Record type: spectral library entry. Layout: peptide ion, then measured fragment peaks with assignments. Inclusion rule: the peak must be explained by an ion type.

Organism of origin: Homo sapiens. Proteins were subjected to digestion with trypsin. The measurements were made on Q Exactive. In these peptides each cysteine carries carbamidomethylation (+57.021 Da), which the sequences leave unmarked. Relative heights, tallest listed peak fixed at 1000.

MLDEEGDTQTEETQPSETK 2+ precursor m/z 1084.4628
104.053; 90 imm. M | 129.103; 34 y1-H2O+ |
147.113; 43 y1+ | 217.082; 44 int(DT) |
217.137; 239 a2+ | 245.077; 168 int(DE) |
245.132; 93 b2+ | 248.160; 139 y2+ |
259.093; 49 int(EE) | 314.135; 45 int(PSE) |
358.160; 48 int(LDE) | 359.193; 47 y3-H2O+ |
360.159; 158 b3+ | 374.120; 140 int(DEE) |
377.205; 31 y3+ | 415.183; 45 int(PSET) |
461.207; 42 a4+ | 464.234; 58 y4+ |
487.205; 38 int(LDEE) | 489.200; 78 b4+ |
543.279; 77 y5-H2O+ | 561.288; 1000 y5+ |
618.243; 44 b5+ | 671.336; 43 y6-H2O+ |
672.325; 99 y6-NH3+ | 689.346; 34 y6+ |
873.323; 37 b8-H2O+ | 891.336; 34 b8+ |
919.442; 98 y8+ | 1048.479; 83 y9+ |
1149.526; 141 y10+ | 1277.572; 53 y11+ |
1378.647; 72 y12+ | 1550.671; 84 y14+
Estimated probability: 99%

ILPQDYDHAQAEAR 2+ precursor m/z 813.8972
175.120; 42 y1+ | 199.181; 157 a2+ |
226.119; 167 int(PQ) | 227.177; 42 b2+ |
246.156; 79 y2+ | 341.147; 47 int(PQD) |
643.774; 70 y11-NH3++ | 692.300; 50 y12-NH3++ |
700.813; 1000 y12++ | 757.347; 53 y13++ |
782.390; 170 y7+ | 897.404; 57 y8+ |
1060.484; 59 y9+ | 1400.605; 139 y12+
Estimated probability: 99%